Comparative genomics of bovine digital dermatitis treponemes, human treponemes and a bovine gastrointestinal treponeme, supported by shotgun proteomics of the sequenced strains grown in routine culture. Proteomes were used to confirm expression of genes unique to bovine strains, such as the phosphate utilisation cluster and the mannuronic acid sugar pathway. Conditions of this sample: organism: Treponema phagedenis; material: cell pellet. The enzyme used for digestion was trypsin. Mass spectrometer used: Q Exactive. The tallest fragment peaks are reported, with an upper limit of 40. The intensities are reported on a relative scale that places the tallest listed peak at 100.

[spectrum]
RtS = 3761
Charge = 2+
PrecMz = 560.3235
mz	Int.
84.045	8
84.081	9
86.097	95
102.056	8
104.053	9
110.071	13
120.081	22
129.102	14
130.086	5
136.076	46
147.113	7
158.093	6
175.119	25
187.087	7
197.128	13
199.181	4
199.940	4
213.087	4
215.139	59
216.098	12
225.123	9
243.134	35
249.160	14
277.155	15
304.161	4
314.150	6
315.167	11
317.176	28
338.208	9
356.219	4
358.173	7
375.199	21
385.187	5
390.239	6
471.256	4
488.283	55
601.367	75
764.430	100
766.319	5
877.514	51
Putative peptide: ELLYLLAER
Assignment confidence: 99%
Modifications: none
Elemental formula: C52H86N12O15
Monoisotopic mass: 1118.6336 Da
Intensity explained: 79%
Precursor neutral mass: 1118.632 Da
Order taken from the database: E1-L2
Annotated peaks:
y1	175.119
y2	304.161
y3	375.199
y4	488.283
y5	601.367
y6	764.430
y7	877.514
b2	243.134
b3	356.219
y1-NH3	158.093
y3-NH3	358.173
y4-NH3	471.256
b2-H2O	225.123
b3-H2O	338.208
a1	102.056
a2	215.139
int. LY-CO	249.160
int. LY	277.155
int. LLY	390.239
imm E-H2O	84.045
imm L/I	86.097
imm Y	136.076